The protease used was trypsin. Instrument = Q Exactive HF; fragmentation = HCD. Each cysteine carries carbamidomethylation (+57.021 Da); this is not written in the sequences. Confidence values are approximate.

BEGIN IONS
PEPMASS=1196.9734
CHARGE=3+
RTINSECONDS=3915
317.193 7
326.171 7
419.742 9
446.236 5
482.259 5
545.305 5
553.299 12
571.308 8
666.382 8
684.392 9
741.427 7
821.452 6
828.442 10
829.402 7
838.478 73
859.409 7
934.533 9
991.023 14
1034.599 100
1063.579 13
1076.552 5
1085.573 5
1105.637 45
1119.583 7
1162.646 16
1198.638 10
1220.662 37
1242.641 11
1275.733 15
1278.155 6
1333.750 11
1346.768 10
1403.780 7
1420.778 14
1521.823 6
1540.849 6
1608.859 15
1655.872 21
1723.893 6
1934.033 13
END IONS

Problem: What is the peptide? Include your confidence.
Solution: TVLDAALLHEVIAGHDPLDSTSIDAPVPPVVEAAR
Estimated confidence: very strong, 99%

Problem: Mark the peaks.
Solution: 317.19: y3; 326.17: DPL internal; 419.74: y8++; 446.24: y4; 482.26: b5-H2O; 545.31: y5; 553.30: b6-H2O; 571.31: b6; 666.38: b7-H2O; 684.39: b7; 741.43: y7; 821.45: y8-NH3; 828.44: b16++; 838.48: y8; 934.53: b9; 991.02: b19++; 1034.60: y10; 1063.58: b10; 1105.64: y11; 1119.58: b22-H2O++; 1162.65: b11; 1220.66: y12; 1242.64: b24++; 1275.73: b12; 1278.16: b25++; 1333.75: y13; 1346.77: b13; 1403.78: b14; 1420.78: y14; 1521.82: y15; 1540.85: b15; 1608.86: y16; 1655.87: b16; 1723.89: y17; 1934.03: y19

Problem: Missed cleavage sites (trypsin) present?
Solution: No.